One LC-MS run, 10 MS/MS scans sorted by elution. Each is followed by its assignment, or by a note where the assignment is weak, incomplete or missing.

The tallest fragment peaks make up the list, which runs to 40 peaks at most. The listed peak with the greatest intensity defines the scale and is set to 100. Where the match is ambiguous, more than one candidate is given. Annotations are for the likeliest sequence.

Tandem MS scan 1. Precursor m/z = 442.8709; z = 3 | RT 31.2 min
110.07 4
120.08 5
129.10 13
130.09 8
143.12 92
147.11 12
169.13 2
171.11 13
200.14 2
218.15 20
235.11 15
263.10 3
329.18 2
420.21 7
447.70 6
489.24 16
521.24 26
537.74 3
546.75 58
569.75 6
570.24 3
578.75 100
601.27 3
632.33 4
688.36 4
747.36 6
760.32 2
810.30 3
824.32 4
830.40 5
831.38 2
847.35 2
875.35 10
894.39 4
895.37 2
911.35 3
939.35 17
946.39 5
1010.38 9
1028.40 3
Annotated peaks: 147.11 = y1 +K, 218.15 = y2 +A, 632.33 = y5 +REE, 747.36 = y6 +D, 894.39 = y7 +M[Oxidation], 447.70 = y7++, 521.24 = y8++ +F, 578.75 = y9++ +D, 171.11 = b2 +GL, 129.10 = y1-H2O, 130.09 = y1-NH3, 200.14 = y2-H2O, 329.18 = y3-H2O, 830.40 = y7-CH4SO, 489.24 = y8-CH4SO++, 546.75 = y9-CH4SO++, 569.75 = y9-H2O++, 570.24 = y9-NH3++, 143.12 = a2, 235.11 = int(DF-CO), 263.10 = int(DF), 120.08 = immonium F
Possible sequences:
* GLDFM[Oxidation]DREEAK, 99%
Modified residues: oxidation on M5; Chemical formula: C55H87N15O21S; Mass error: -1.0 ppm; Bonds covered: 7 of 10; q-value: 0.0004; Precursor neutral mass: 1325.591 Da

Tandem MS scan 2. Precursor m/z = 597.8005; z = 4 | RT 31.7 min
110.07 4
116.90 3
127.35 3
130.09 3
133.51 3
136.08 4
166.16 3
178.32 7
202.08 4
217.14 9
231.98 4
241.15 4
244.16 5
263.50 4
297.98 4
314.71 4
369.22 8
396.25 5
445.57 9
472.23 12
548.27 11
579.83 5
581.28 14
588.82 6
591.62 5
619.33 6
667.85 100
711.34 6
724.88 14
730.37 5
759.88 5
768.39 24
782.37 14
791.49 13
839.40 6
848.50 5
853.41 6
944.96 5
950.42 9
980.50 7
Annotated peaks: 369.22 = y3 +PPR, 980.50 = y10, 619.33 = y12++ +TR, 667.85 = y13++ +P, 445.57 = y13+++, 724.88 = y14++ +N, 768.39 = y15++ +S, 711.34 = b7, 782.37 = b8 +A, 853.41 = b9 +A, 944.96 = b20++, 759.88 = y15-NH3++, 202.08 = int(SN)
Possible sequences:
* GDTRPPSAASNPTRPPSAAGMPPR, 90%
Modified residues: none; Chemical formula: C99H162N34O33S; Mass error: -1.5 ppm; Bonds covered: 9 of 23; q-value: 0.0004; Precursor neutral mass: 2387.173 Da

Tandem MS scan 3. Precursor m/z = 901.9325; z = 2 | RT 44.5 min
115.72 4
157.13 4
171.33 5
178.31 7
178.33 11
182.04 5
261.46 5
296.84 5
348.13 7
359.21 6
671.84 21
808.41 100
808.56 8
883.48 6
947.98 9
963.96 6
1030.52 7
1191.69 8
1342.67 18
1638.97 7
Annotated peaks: 1030.52 = y12, 1342.67 = y15 +PSQ, 671.84 = y15++, 348.13 = b3 +MSE
Possible sequences:
* MSEIPSQGPGTAAGLSGDK, 60%
Precursor neutral mass: 1801.850 Da

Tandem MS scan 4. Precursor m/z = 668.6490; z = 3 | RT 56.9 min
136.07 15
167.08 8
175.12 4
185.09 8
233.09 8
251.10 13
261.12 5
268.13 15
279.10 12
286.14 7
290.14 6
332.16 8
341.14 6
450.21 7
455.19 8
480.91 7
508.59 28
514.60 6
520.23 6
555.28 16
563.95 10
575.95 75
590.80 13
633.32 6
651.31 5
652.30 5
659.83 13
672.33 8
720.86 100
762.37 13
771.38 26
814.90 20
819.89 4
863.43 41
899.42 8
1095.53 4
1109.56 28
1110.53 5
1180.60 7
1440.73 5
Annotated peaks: 175.12 = y1 +R, 290.14 = y2 +D, 520.23 = y4 +TE, 633.32 = y5 +I, 762.37 = y6 +E, 899.42 = y7 +H, 450.21 = y7++, 1109.56 = y9 +PI, 555.28 = y9++, 1180.60 = y10 +A, 590.80 = y10++, 672.33 = y11++ +Y, 1440.73 = y12 +P, 720.86 = y12++, 771.38 = y13++ +T, 814.90 = y14++ +S, 863.43 = y15++ +P, 575.95 = y15+++, 279.10 = b2 +YD, 251.10 = a2, 167.08 = int(PS-H2O), 185.09 = int(PS), 261.12 = int(PY), 268.13 = int(PST-H2O), 286.14 = int(PST), 332.16 = int(PYA), 136.07 = immonium Y
Possible sequences:
* YDPSTPYAPIHEITEDR, 99%
Modified residues: none; Chemical formula: C89H130N22O31; Mass error: -1.0 ppm; Bonds covered: 13 of 16; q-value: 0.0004; Precursor neutral mass: 2002.925 Da

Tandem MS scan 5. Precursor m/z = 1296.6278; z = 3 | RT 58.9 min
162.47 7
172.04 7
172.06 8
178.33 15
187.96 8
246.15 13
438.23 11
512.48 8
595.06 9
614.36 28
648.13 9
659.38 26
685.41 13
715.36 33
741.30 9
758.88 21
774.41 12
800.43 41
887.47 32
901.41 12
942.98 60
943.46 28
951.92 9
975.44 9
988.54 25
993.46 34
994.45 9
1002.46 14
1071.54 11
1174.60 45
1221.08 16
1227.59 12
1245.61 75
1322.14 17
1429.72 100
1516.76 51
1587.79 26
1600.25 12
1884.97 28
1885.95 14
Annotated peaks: 246.15 = y2 +AR, 659.38 = y6, 774.41 = y7 +D, 988.54 = y9 +TL, 1174.60 = y11 +GE, 1429.72 = y14 +PSA, 715.36 = y14++, 1516.76 = y15 +S, 758.88 = y15++, 1587.79 = y16 +A, 1884.97 = y19 +PSL, 942.98 = y19++, 614.36 = b6, 685.41 = b7 +A, 800.43 = b8 +D, 887.47 = b9 +S, 1071.54 = b11 +PS, 1245.61 = b13 +SS, 901.41 = b19++, 951.92 = b20++ +T, 1002.46 = b21++ +T, 1322.14 = b28++, 1227.59 = b13-H2O, 993.46 = b21-H2O++, 1221.08 = b26-H2O++
Possible sequences:
* TRTAAIADSPSSSPGDSEATTPSLASPSAGETLDAQTIAR, 90%
Modified residues: none; Chemical formula: C159H263N47O66; Mass error: -1.4 ppm; Bonds covered: 18 of 39; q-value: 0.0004; Precursor neutral mass: 3886.862 Da

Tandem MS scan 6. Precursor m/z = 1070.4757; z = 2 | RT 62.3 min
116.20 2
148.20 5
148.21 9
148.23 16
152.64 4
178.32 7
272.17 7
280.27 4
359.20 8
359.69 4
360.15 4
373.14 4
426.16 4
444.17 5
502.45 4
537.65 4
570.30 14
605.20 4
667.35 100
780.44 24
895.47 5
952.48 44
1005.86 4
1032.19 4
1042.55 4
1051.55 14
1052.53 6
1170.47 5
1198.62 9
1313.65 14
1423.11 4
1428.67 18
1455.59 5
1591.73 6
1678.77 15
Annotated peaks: 272.17 = y2 +PR, 359.20 = y3 +S, 570.30 = y5 +PN, 667.35 = y6 +P, 780.44 = y7 +L, 895.47 = y8 +D, 952.48 = y9 +G, 1051.55 = y10 +V, 1198.62 = y11 +F, 1313.65 = y12 +D, 1428.67 = y13 +D, 1591.73 = y14 +Y, 1678.77 = y15 +S, 373.14 = b4-H2O, 444.17 = b5-H2O, 1455.59 = b14-H2O
Possible sequences:
* SSESASYDDFVGDLPPNSPR, 99%
Modified residues: none; Chemical formula: C91H134N24O36; Mass error: -1.1 ppm; Bonds covered: 13 of 19; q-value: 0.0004; Precursor neutral mass: 2138.937 Da

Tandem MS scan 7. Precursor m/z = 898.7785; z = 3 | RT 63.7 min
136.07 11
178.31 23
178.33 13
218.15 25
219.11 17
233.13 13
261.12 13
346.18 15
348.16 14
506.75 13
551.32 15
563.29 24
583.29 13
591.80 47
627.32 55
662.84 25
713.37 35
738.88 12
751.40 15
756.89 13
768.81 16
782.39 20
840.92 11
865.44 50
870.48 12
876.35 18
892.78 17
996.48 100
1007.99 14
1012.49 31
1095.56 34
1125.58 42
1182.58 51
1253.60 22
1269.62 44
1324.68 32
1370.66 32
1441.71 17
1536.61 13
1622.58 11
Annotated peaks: 218.15 = y2 +AK, 551.32 = y5 +YAV, 751.40 = y7 +AE, 865.44 = y8 +N, 996.48 = y9 +M, 1095.56 = y10 +V, 1269.62 = y12 +SS, 1370.66 = y13 +T, 1441.71 = y14 +A, 346.18 = b3 +M[Oxidation]VV, 1012.49 = b9, 506.75 = b9++, 1125.58 = b10 +I, 563.29 = b10++, 1182.58 = b11 +G, 591.80 = b11++, 627.32 = b12++ +A, 1324.68 = b13 +A, 662.84 = b13++, 713.37 = b14++ +T, 756.89 = b15++ +S, 1007.99 = b20++, 583.29 = b11-NH3++, 840.92 = b17-H2O++, 219.11 = a2, 892.78 = parent-H2O+++, 136.07 = immonium Y
Possible sequences:
* M[Oxidation]VVLSHNTNIGAATSSVMNAEYAVAK, 99%
Modified residues: oxidation on M1; Chemical formula: C114H188N32O39S2; Mass error: -0.6 ppm; Bonds covered: 15 of 25; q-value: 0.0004; Species: Rhodotorula toruloides; Precursor neutral mass: 2693.314 Da

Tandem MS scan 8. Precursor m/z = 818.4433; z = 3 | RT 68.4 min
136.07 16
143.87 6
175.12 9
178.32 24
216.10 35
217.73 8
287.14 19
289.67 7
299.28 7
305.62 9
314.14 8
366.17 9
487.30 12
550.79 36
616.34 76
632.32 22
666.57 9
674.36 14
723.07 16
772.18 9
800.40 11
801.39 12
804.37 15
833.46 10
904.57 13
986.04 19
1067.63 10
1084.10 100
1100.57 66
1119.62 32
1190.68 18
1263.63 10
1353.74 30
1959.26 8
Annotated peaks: 674.36 = y5, 1100.57 = y9, 550.79 = y9++, 1263.63 = y10 +Y, 632.32 = y10++, 986.04 = y16++, 1084.10 = y18++ +PV, 723.07 = y18+++, 1119.62 = y19++ +A, 216.10 = b2 +TN, 287.14 = b3 +A, 1190.68 = b11, 1353.74 = b12 +Y, 366.17 = b4-H2O, 136.07 = immonium Y
Possible sequences:
* TNAPVLIRDPLYPDTLYVQHK, 90%
Modified residues: none; Chemical formula: C113H177N29O32; Mass error: -1.4 ppm; Bonds covered: 6 of 20; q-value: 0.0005; Precursor neutral mass: 2452.308 Da

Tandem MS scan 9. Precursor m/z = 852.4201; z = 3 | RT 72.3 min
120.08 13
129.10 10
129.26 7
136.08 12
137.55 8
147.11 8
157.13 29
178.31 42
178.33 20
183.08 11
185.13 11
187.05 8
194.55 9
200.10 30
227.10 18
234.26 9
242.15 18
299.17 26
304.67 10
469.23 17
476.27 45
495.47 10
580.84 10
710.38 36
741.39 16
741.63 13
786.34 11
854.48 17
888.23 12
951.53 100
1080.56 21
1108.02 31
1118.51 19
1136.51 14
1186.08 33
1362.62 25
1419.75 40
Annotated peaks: 147.11 = y1 +K, 741.39 = y6, 854.48 = y7 +I, 951.53 = y8 +P, 476.27 = y8++, 1080.56 = y9 +E, 1419.75 = y12 +PEL, 710.38 = y12++, 1108.02 = y19++, 1186.08 = y21++ +GV, 185.13 = b2 +AL, 242.15 = b3 +G, 1136.51 = b11, 1362.62 = b13 +PE, 129.10 = y1-H2O, 1118.51 = b11-H2O, 157.13 = a2, 227.10 = int(EP), 469.23 = int(EPEL), 120.08 = immonium F
Possible sequences:
* ALGVDSFESTEPELEPITNEHIK, 90%
Modified residues: none; Chemical formula: C112H175N27O41; Mass error: -2.1 ppm; Bonds covered: 10 of 22; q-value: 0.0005; Precursor neutral mass: 2554.238 Da

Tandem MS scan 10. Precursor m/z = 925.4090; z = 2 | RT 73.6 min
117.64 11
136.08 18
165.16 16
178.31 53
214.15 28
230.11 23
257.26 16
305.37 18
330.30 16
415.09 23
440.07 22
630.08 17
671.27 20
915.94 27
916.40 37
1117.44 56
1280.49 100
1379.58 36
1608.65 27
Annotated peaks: 1117.44 = y8, 1280.49 = y9 +Y, 1379.58 = y10 +V, 1608.65 = y12 +TQ, 214.15 = a2, 916.40 = parent-H2O++, 230.11 = int(TQ), 136.08 = immonium Y
Possible sequences:
* QITQVYGFYDEC[Nethylmaleimide]MK, 90%
Modified residues: N-ethylmaleimide on C12; Chemical formula: C83H120N18O26S2; Mass error: -1.5 ppm; Bonds covered: 4 of 13; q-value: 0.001; Precursor neutral mass: 1848.803 Da

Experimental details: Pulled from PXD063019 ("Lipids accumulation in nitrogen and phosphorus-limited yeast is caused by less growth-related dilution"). Organisms in this study: Yarrowia lipolytica and Rhodotorula toruloides. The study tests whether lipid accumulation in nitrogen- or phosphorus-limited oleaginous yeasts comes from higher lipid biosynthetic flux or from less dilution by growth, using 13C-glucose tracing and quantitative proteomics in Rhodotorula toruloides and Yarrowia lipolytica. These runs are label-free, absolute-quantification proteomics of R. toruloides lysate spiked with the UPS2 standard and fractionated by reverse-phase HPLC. Sample details: strain: IFO0880; material: cells; method: label-free data-dependent acquisition, Orbitrap Fusion Lumos. The digest was prepared with trypsin. Frag. method: HCD.